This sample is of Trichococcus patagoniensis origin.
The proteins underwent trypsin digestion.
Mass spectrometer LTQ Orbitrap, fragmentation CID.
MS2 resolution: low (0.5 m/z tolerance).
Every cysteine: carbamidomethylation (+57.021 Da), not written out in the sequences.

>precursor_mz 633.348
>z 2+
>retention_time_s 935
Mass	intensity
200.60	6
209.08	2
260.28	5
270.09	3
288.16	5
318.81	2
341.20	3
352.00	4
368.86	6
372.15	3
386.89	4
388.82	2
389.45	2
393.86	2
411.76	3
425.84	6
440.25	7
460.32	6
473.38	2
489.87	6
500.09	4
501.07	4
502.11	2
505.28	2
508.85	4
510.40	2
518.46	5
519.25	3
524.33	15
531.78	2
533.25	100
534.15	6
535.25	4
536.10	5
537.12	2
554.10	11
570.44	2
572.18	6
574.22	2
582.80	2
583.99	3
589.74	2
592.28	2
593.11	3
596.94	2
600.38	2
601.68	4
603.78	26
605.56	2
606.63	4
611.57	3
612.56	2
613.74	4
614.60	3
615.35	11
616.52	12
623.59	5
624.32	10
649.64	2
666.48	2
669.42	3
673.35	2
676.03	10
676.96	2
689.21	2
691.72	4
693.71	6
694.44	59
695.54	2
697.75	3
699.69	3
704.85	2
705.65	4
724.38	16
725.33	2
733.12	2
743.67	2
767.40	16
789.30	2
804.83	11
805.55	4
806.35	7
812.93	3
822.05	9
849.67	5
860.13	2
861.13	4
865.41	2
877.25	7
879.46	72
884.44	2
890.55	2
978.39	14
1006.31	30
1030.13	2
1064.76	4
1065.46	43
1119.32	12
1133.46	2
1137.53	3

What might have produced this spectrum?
{"TVSVGQPHAELK": "very strong, 99%"}

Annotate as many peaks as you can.
270.09 b3-H2O, 288.16 b3, 372.15 y3-NH3, 460.32 y4, 524.33 y10-H2O(2+), 533.25 y10(2+), 554.10 b6-H2O, 572.18 b6, 624.32 precursor-H2O(2+), 669.42 b7, 694.44 y6, 695.54 y6 isotope, 789.30 b8-NH3, 806.35 b8, 822.05 y7, 877.25 b9, 879.46 y8, 978.39 y9, 1006.31 b10, 1065.46 y10, 1119.32 b11

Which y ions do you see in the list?
y4, y6, y7, y8, y9 and y10.